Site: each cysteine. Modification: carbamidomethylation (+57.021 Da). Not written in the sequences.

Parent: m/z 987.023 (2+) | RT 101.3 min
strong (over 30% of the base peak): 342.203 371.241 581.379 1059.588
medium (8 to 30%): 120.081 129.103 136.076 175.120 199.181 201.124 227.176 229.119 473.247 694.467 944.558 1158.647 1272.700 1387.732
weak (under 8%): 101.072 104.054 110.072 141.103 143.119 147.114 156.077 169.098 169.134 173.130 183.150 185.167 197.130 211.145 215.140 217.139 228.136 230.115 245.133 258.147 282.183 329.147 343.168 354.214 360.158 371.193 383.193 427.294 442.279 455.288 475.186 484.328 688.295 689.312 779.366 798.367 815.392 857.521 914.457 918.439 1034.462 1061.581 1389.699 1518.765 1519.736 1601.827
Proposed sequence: ILDLMDNVDSYIPIPVR (prob. 0.99)
Molecular formula: C89H145N21O27S
Bonds covered: 14 of 16
Neutral mass: 1972.031 Da
Order not fixed by the main ion series: P15-V16
Fragment assignments:
581.379: y5
342.203: b3
371.241: y3
1059.588: y9
199.181: a2
175.120: y1
944.558: y8
1387.732: y12
694.467: y6
136.076: Y immonium
227.176: b2
229.119: internal LD
1272.700: y11
201.124: internal LD-CO
473.247: internal LDLM
1158.647: y10
1518.765: y13
360.158: internal DLM
455.288: b4
857.521: y7
354.214: y3-NH3
427.294: a4
197.130: internal PV
104.054: M immonium
211.145: internal IP
169.134: internal PV-CO
475.186: internal DLMD
329.147: internal DNV
245.133: internal LM
217.139: internal LM-CO
798.367: b7-NH3
815.392: b7
183.150: internal IP-CO
484.328: y4

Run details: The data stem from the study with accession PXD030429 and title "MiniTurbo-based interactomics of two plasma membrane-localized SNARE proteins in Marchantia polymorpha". The origin of the sample is Marchantia polymorpha. Protein cleavage by trypsin. Fragmentation: HCD; instrument: Q Exactive.